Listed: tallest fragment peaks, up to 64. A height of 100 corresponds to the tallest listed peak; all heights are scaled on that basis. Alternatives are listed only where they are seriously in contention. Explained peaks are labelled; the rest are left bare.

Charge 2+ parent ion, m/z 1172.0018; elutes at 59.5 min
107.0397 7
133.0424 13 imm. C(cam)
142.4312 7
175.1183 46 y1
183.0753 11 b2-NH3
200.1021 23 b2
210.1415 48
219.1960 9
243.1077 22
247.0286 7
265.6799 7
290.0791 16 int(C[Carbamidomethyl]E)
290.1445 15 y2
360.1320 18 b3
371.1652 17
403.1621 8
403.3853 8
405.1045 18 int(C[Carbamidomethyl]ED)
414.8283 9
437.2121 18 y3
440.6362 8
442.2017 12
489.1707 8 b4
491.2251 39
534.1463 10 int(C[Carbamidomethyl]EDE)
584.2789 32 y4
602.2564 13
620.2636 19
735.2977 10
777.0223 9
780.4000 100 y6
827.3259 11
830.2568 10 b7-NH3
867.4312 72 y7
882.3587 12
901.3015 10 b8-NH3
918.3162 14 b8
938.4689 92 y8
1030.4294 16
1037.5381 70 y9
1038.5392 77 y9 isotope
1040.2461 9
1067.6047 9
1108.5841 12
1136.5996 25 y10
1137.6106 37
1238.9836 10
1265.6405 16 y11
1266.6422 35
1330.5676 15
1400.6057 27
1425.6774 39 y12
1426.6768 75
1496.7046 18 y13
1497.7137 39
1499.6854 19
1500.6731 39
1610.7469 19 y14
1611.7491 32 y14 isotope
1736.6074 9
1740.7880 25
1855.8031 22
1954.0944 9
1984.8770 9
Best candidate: AQC[Carbamidomethyl]EDENAC[Carbamidomethyl]EVVASPVFFDR (very high, 99%)
Molecular formula: C98H147N27O36S2 | Theoretical neutral mass: 2341.9943 Da | Precursor error: -2.3 ppm | Neutral mass: 2341.989 Da

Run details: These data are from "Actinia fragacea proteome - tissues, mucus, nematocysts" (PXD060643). The biological source of the sample is Actinia fragacea. The proteins were cleaved with trypsin. Measurements were performed with Q Exactive HF as the instrument.